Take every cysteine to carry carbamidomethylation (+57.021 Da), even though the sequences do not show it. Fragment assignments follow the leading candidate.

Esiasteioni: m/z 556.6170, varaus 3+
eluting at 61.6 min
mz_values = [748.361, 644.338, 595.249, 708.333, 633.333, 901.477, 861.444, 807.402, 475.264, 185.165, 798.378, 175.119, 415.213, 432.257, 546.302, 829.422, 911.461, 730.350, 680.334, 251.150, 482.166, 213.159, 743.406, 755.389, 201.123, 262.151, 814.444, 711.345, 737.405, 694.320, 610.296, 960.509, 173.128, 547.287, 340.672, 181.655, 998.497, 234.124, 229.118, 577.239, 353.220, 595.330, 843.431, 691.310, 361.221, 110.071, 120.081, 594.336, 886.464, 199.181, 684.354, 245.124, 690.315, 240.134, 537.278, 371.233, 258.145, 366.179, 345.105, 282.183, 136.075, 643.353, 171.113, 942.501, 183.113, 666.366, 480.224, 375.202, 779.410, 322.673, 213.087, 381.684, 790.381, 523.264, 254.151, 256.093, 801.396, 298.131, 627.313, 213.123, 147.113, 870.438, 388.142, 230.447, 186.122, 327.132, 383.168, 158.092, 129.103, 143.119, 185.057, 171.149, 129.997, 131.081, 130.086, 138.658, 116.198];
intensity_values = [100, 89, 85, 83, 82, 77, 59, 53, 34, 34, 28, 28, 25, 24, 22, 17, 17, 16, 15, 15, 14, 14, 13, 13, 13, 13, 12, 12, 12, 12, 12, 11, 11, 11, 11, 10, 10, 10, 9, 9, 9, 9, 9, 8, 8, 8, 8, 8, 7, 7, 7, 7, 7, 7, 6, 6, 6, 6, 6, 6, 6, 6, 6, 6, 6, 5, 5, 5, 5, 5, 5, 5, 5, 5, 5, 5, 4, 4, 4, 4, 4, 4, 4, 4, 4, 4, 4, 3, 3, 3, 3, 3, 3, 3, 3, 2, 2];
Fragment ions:
175.119 y1
262.151 y2
361.221 y3
475.264 y4
546.302 y5
633.333 y6
748.361 y7
861.444 y8
960.509 y9
251.150 b2
366.179 b3
480.224 b4
595.249 b5
298.131 b5^2
708.333 b6
807.402 b7
158.092 y1-17
245.124 y2-17
730.350 y7-18
843.431 y8-18
942.501 y9-18
577.239 b5-18
690.315 b6-18
691.310 b6-17
790.381 b7-17
680.334 a6
779.410 a7
201.123 internal DI-28
229.118 internal DI
345.105 internal DND
482.166 internal HDND
110.071 immonium H
ID: LHDNDIVLDSANVSR
Match confidence: high, 99%
Lower-ranked matches: -
Modified residues: none | Formula: C69H114N22O26 | Calculated monoisotopic mass: 1666.8275 Da | Error: +1.0 ppm | Intensity explained: 52% | Bonds covered: 13 of 14 | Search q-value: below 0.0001 | Protein: Transcriptional regulatory protein EmbR (embR, P9WGJ9) | Location: 313-327 | Neutral mass: 1666.829 Da | Order not shown by the fragments: L1-H2
Another precursor seems to contribute: VLSAVPDSGLR, charge 2, m/z 557.32; its peaks: b2 213.159, b4 371.233, y4 432.257, y5 547.287, y6 644.338, y7 743.406, y8 814.444, y9 901.477

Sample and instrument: The sample comes from Mycobacterium tuberculosis H37Rv. For digestion, trypsin was used. Instrument: Orbitrap Eclipse.